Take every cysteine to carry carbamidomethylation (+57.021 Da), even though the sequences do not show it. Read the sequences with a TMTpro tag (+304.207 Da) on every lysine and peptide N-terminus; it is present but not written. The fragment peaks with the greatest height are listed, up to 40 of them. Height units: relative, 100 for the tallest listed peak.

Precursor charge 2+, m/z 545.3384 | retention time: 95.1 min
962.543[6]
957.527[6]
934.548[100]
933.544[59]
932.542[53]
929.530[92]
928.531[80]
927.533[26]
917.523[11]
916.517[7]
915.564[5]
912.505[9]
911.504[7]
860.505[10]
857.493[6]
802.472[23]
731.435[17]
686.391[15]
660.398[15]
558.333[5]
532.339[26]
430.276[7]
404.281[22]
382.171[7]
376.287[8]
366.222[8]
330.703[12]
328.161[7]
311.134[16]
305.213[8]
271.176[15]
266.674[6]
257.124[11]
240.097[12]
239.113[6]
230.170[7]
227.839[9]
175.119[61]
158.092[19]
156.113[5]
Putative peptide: VQQAALR
Assignment confidence: near certain
Modifications: only the fixed ones | Molecular formula: C41[13C]7H85N13[15N]2O13 | Theoretical neutral mass: 1088.6627 Da | Intensity explained: 30% | Source protein: Ribosome biogenesis protein NOP53 (NOP53, Q9NZM5) | Residues: 353-359 | Species: Homo sapiens | Precursor neutral mass: 1088.662 Da | Residues the ladder does not order: none
Fragment ions: {"y1-NH3": 158.092, "y1": 175.119, "y2-NH3": 271.176, "tag ion": 305.213, "int QQA": 328.161, "a1": 376.287, "b1": 404.281, "y4": 430.276, "b2": 532.339, "y5": 558.333, "b3": 660.398, "y6": 686.391, "b4": 731.435, "b5": 802.472}

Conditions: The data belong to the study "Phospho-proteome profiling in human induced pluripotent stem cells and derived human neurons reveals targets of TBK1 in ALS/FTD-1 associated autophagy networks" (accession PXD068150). Sample origin: Homo sapiens. Sample conditions: method: TMTpro 18-plex, Orbitrap HCD MS2. The enzyme used for digestion was trypsin. The technique used to fragment the peptides was HCD.